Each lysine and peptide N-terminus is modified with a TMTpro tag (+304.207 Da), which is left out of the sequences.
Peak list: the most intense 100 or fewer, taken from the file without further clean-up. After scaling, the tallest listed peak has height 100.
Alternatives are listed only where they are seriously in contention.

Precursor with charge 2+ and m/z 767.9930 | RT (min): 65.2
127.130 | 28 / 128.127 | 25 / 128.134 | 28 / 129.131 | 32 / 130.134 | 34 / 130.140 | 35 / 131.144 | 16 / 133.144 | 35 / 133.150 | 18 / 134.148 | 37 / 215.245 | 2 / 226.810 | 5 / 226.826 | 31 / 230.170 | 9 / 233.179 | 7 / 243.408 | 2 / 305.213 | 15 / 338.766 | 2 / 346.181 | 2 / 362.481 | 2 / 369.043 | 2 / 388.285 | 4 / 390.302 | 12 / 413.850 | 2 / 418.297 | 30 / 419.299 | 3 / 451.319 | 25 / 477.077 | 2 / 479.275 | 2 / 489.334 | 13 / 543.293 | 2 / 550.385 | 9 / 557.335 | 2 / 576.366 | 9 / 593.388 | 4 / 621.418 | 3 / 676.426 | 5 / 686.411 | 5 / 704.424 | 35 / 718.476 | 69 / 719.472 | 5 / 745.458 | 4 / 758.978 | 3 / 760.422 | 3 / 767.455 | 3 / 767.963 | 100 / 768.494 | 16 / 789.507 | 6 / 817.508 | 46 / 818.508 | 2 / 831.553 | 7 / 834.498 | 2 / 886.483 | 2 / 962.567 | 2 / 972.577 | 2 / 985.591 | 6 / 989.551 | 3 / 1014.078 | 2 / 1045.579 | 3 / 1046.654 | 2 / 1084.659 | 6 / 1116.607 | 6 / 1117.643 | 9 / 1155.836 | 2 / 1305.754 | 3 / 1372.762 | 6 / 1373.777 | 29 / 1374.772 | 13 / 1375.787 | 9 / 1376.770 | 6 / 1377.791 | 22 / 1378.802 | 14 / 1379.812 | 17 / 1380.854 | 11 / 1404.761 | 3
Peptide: IASQIPAVK
Reliability: 99%
Formula: C58[13C]14H125N13[15N]4O18 | Theoretical neutral mass: 1533.9740 Da | Intensity explained: 61% | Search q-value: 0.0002 | Species: Bdellovibrio bacteriovorus | Residues the ladder does not order: none
Explained peaks:
y1: 451.319
y2: 550.385
y3: 621.418
y4: 718.476
y5: 831.553
y7: 1046.654
b1: 418.297
b2: 489.334
b3: 576.366
b4: 704.424
b5: 817.508
b7: 985.591
b8: 1084.659
b4-H2O: 686.411
a1: 390.302
a4: 676.426
whole tag: 305.213
reporter: 127.130
reporter: 128.127
reporter: 128.134
reporter: 129.131
reporter: 130.134
reporter: 130.140
reporter: 131.144
reporter: 133.144
reporter: 133.150
reporter: 134.148
b1 isotope: 419.299
b5 isotope: 818.508

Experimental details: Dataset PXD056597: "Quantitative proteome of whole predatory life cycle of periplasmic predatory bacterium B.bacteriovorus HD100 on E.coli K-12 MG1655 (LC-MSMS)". The sample comes from Bdellovibrio bacteriovorus HD100. Recorded for this sample: strain: HD100 and K-12 MG1655; material: cell pellet; genotype: wild type; medium: Ca/HEPES buffer. Protease used: trypsin. Source instrument: Orbitrap Fusion Lumos.